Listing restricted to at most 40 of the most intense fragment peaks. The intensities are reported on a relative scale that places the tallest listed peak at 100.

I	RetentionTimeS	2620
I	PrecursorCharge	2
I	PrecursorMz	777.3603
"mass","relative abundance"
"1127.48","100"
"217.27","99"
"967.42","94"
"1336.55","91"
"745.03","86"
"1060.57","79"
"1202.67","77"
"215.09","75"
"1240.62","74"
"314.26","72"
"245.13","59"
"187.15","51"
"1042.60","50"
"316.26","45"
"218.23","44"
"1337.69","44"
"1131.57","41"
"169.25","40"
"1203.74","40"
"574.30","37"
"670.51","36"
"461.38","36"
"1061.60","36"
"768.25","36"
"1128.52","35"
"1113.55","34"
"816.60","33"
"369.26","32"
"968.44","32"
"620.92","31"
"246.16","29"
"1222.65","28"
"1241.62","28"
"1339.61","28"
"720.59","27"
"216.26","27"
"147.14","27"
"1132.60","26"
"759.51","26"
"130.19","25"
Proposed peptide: DVVIC[+57.0215]PDASLEDAK and a sodium ion in place of a proton (+21.982 Da), position not fixed by the fragments
ID confidence: about even
Peaks accounted for: y1-NH3 at 130.19 | y1 at 147.14 | a2 at 187.15 | b2 at 215.09 | b3 at 314.26 | y11^2 at 620.92 | y12^2 at 670.51 | prec-H2O^2 at 768.25 | y9 at 967.42 | y9+i at 968.44 | y10 at 1127.48 | y10+i at 1128.52 | y11-H2O at 1222.65 | y11 at 1240.62 | y11+i at 1241.62 | b12 at 1336.55 | b12+i at 1337.69 | y12 at 1339.61

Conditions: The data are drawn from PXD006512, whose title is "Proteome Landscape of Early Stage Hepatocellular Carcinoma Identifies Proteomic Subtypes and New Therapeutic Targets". Sample organism: Homo sapiens. Protein cleavage by trypsin. MS instrument: Orbitrap Fusion | fragmentation: HCD. Fragments were measured at unit resolution, so match them within 0.5 m/z.